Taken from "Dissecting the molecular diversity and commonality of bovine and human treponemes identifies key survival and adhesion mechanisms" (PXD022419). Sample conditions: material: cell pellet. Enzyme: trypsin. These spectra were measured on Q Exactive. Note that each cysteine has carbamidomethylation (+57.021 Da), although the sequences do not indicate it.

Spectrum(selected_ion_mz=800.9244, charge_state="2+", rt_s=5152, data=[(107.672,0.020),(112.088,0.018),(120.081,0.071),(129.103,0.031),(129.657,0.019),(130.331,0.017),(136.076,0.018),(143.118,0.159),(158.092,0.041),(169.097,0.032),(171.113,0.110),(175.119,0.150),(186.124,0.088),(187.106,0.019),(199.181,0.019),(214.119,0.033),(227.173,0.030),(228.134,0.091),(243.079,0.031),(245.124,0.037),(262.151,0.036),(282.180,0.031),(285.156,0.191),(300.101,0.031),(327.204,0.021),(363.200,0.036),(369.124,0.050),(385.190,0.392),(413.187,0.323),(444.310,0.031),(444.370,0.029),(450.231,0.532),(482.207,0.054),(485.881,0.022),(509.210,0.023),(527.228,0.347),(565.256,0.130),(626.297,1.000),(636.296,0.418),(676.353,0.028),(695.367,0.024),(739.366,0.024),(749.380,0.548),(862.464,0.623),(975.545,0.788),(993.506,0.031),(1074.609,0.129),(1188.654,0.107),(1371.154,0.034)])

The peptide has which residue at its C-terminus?
R, arginine.

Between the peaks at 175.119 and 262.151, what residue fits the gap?
For a gap of 87.032, the match is serine (S), with residue mass 87.032.

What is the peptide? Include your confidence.
[Gln->pyro-Glu]-QMGLNVLLLADSTSR
Probability correct: 0.99

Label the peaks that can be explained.
175.119 (y1), 262.151 (y2), 363.200 (y3), 450.231 (y4), 565.256 (y5), 636.296 (y6), 749.380 (y7), 862.464 (y8), 975.545 (y9), 1074.609 (y10), 1188.654 (y11), 243.079 (b2), 300.101 (b3), 413.187 (b4), 527.228 (b5), 626.297 (b6), 158.092 (y1-NH3), 245.124 (y2-NH3), 385.190 (a4), 143.118 (internal GL-CO), 171.113 (internal GL), 186.124 (internal NV-CO), 199.181 (internal LL-CO), 214.119 (internal NV), 227.173 (internal LL), 228.134 (internal LN), 285.156 (internal GLN), 327.204 (internal LNV), 112.088 (immonium R-NH3)

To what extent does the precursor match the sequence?
The theoretical m/z is 800.9218, which gives an error of +3.2 ppm.

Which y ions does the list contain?
y1, y2, y3, y4, y5, y6, y7, y8, y9, y10 and y11.

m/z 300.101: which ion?
The peak at m/z 300.101 comes from b3, that is, the first 3 residues (QMG), charge 1+.

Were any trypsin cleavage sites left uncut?
Count: 0.